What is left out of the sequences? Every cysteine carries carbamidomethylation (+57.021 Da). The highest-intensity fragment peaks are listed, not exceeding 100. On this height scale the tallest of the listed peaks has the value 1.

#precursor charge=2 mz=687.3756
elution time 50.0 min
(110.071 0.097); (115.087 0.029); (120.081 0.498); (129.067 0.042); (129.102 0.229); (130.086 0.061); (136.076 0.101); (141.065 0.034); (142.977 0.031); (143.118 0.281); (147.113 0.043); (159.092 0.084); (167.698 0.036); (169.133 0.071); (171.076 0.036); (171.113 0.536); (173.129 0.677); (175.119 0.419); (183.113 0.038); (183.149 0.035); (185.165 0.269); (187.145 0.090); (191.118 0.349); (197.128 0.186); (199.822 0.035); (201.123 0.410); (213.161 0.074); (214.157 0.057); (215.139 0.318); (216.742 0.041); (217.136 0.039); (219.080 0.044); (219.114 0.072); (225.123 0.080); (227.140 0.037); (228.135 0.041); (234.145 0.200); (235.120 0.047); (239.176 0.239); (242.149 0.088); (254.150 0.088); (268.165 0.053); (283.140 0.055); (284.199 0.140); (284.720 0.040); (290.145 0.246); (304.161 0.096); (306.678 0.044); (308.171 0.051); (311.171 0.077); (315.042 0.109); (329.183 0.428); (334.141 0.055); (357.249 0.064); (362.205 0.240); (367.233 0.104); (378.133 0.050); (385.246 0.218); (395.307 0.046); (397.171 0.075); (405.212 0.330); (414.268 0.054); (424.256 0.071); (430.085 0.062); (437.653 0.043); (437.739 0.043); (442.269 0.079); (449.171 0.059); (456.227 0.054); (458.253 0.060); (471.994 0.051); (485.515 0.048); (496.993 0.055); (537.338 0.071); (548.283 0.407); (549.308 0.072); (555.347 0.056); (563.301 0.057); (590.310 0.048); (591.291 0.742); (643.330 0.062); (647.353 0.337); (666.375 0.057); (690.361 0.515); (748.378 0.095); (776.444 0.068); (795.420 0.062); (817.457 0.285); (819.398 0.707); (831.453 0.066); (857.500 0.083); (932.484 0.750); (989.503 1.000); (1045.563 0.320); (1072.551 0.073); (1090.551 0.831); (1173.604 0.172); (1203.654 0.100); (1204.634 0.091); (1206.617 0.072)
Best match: VALTGLEVWTER, probability 99%
PTMs: none
Elemental formula: C62H100N16O19
Calculated monoisotopic mass: 1372.7351 Da
Mass error: +1.2 ppm
Bonds covered: 10 of 11
Protein's organism: Homo sapiens
Observed mass: 1372.737 Da
Stretches of unproven order: V1-A2
Assignments: 175.119: y1 +R, 304.161: y2 +E, 405.212: y3 +T, 591.291: y4 +W, 690.361: y5 +V, 819.398: y6 +E, 932.484: y7 +L, 989.503: y8 +G, 1090.551: y9 +T, 1203.654: y10 +L, 171.113: b2 +VA, 284.199: b3 +L, 385.246: b4 +T, 442.269: b5 +G, 555.347: b6 +L, 1072.551: y9-H2O, 367.233: b4-H2O, 424.256: b5-H2O, 537.338: b6-H2O, 666.375: b7-H2O, 143.118: a2, 357.249: a4, 187.145: int LT-CO, 197.128: int LT-H2O, 215.139: int LT, 159.092: W immonium

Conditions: The sample under study is from Homo sapiens. The fragments were produced by HCD.